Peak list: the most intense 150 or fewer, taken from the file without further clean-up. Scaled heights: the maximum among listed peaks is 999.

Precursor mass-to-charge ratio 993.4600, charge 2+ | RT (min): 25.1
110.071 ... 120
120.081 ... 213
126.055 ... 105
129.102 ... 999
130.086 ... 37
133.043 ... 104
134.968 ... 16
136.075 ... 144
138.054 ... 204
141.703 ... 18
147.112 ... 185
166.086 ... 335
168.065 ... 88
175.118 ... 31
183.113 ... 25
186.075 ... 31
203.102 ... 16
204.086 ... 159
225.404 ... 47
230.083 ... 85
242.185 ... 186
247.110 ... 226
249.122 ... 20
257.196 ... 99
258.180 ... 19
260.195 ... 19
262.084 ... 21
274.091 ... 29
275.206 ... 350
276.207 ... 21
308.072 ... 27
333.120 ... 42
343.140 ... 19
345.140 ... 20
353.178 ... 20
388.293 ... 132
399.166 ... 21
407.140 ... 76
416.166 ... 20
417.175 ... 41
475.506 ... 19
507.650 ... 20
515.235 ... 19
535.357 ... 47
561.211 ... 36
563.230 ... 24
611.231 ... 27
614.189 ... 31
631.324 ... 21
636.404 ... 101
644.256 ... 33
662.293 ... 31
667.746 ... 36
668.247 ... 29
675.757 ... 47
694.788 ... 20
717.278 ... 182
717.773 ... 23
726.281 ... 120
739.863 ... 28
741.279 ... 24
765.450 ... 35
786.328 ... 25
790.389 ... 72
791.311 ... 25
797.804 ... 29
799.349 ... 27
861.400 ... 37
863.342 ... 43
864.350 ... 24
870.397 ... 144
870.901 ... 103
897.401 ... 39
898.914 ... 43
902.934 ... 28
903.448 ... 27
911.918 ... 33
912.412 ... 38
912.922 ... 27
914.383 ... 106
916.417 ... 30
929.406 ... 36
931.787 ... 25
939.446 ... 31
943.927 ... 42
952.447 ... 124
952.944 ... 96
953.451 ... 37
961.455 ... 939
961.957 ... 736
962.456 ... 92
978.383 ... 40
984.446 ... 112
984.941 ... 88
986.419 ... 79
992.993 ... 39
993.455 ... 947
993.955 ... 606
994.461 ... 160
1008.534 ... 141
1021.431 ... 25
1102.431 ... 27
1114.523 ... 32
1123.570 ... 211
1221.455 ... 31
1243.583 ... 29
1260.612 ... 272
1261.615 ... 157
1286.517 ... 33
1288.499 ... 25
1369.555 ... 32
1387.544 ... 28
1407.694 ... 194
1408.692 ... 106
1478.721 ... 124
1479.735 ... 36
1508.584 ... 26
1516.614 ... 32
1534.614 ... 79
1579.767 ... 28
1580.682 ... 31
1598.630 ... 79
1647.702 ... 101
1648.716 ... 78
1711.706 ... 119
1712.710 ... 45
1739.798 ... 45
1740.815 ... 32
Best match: VM[Oxidation]C[Carbamidomethyl]TAFHDNEETFLKK (confidence 99%)
Mods: oxidation on M2 and carbamidomethylation on C3; Molecular formula: C86H132N22O28S2; Theoretical neutral mass: 1984.9023 Da; Mass error: +1.6 ppm; Backbone bonds with an ion: 14 of 15; Precursor neutral mass: 1984.905 Da; Residues whose order the peaks leave open: N9-E10
Interpreted peaks: {"129.102": "y1-H2O", "993.455": "prec++", "961.455": "prec-CH4SO++", "961.957": "prec-CH4SO++ isotope", "993.955": "prec++ isotope", "275.206": "y2", "1260.612": "y10", "247.110": "b2", "120.081": "imm. F", "1123.570": "y9", "1407.694": "y11", "242.185": "LK internal", "147.112": "y1", "717.278": "b12-H2O++", "994.461": "prec++ 2nd isotope", "1261.615": "y10 isotope", "870.397": "y14++", "1008.534": "y8", "388.293": "y3", "1478.721": "y12", "726.281": "b6", "110.071": "imm. H", "1711.706": "b14", "984.446": "prec-H2O++", "914.383": "b8-CH4SO", "1408.692": "y11 isotope", "133.043": "imm. C(cam)", "870.901": "y14++ isotope", "636.404": "y5", "1647.702": "b14-CH4SO", "257.196": "y2-H2O", "962.456": "prec-CH4SO++ 2nd isotope", "984.941": "prec-H2O++ isotope", "1598.630": "b13", "1534.614": "b13-CH4SO", "1648.716": "b14-CH4SO isotope", "407.140": "b3", "790.389": "y13++", "535.357": "y4", "675.757": "b11++", "1739.798": "y14", "1712.710": "b14 isotope", "863.342": "b7", "943.927": "y15++", "333.120": "C[Carbamidomethyl]TA internal", "978.383": "b8", "912.412": "y15-CH4SO++ isotope", "130.086": "y1-NH3", "861.400": "y14-H2O++", "1479.735": "y12 isotope", "561.211": "b5-H2O", "765.450": "y6", "911.918": "y15-CH4SO++", "1740.815": "y14 isotope", "1221.455": "b10", "662.293": "b6-CH4SO", "1243.583": "y10-NH3", "1579.767": "y13", "739.863": "y12++", "1387.544": "b12-CH4SO", "611.231": "b10++", "799.349": "b7-CH4SO", "912.922": "y15-CH4SO++ 2nd isotope", "308.072": "M[Oxidation]C[Carbamidomethyl] internal", "791.311": "b13-NH3++", "183.113": "b2-CH4SO", "864.350": "b7 isotope", "717.773": "b12-H2O++ isotope", "262.084": "C[Carbamidomethyl]T internal", "276.207": "y2 isotope", "249.122": "TF internal", "343.140": "b3-CH4SO", "258.180": "y2-NH3"}

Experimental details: Organism(s): Homo sapiens. Experimental condition: material: urine; clinical group: healthy; extract: protein fraction (ultrafiltration retentate, digested); fraction: fraction 7-9; method: LC-MS/MS, Q Exactive. Dissociation method: HCD.